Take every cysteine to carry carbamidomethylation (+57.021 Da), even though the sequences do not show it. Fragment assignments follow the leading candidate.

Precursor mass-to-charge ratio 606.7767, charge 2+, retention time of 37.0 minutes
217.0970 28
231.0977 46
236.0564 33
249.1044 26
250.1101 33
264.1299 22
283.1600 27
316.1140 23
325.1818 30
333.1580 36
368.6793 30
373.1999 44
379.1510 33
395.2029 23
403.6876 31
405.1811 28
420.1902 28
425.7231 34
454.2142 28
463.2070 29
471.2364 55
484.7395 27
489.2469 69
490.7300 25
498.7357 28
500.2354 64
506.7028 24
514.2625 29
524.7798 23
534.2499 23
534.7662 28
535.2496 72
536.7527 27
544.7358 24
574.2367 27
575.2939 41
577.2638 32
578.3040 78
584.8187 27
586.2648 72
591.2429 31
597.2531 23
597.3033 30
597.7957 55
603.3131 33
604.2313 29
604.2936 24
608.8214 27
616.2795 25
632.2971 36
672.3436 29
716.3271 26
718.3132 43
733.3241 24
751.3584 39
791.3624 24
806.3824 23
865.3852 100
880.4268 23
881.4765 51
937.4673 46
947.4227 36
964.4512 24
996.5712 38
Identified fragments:
| m/z | ion |
|---|---|
| 231.0977 | y2-H2O |
| 249.1044 | y2 |
| 333.1580 | b3 |
| 463.2070 | y4 |
| 471.2364 | b5-H2O |
| 489.2469 | b5 |
| 586.2648 | b6-NH3 |
| 733.3241 | b7-NH3 |
| 865.3852 | b8 |
| 947.4227 | b9-NH3 |
| 964.4512 | b9 |
Peptide call: FQGGVNFDVTE
Conf.: very strong, 98%
Mods: none; Calculated monoisotopic mass: 1211.5459 Da; Mass error: -5.8 ppm; Matched intensity: 23%; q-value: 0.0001; Protein match: TonB-dependent outer membrane receptor ChvT (chvT, A0A0H3CCA6); Protein positions: 373-383; Cleavage: one end was not made by the enzyme; Order not fixed by the main ion series: F1-G3, G4-V5, N6-F7, T10-E11

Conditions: The biological material was derived from Caulobacter vibrioides NA1000. The sample: strain: NA1000; medium: PYE. enzyme=trypsin. Spectra were acquired on timsTOF Pro.